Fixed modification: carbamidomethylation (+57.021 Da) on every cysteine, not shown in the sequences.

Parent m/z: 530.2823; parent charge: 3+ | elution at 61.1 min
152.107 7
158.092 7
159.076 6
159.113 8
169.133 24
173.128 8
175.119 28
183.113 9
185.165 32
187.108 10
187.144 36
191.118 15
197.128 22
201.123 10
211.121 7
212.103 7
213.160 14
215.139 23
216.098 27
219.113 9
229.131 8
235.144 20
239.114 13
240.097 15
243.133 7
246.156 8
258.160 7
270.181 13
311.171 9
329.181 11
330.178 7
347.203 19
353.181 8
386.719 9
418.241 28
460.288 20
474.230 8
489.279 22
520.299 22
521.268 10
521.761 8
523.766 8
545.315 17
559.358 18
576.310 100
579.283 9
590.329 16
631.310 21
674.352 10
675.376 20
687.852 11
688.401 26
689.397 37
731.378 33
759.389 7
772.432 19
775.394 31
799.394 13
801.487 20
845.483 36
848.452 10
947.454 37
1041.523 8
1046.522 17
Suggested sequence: LTLSQVTDGEGGRQK
Estimated probability: 98%
Mass error: +2.2 ppm; Share of listed intensity explained: 24%; Bonds covered: 7 of 14; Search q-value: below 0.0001; Protein: Translation initiation factor IF-2 (infB, Q5LWL4); Taxon: Ruegeria pomeroyi
Peak labels: {"545.315": "y5", "674.352": "y6", "731.378": "y7", "947.454": "y9", "474.230": "y9++", "1046.522": "y10", "523.766": "y10++", "631.310": "y12++", "687.852": "y13++", "215.139": "b2", "579.283": "y11-NH3++", "197.128": "b2-H2O", "187.144": "a2", "311.171": "internal-LSQ-H2O", "329.181": "internal-LSQ"}
Probably mixed in: VSLQTSGGSPVSAATAR, 3+, precursor 530.28. Ions: y1 175.119, b2 187.108, y2 246.156, y3 347.203, y4 418.241, y5 489.279, y6 576.310, y7 675.376, y8 772.432

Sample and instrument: Organisms in this study: Alteromonas macleodii and Ruegeria pomeroyi DSS-3. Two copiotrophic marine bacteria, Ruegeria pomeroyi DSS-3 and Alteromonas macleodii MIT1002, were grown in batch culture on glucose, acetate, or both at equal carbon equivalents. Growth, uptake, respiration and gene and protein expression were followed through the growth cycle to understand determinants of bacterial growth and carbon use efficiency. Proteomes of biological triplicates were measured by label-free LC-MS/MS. Sample conditions: strain: DSS-3; material: cells; medium: glucose + acetate. The digestion used trypsin. Run on Orbitrap Fusion.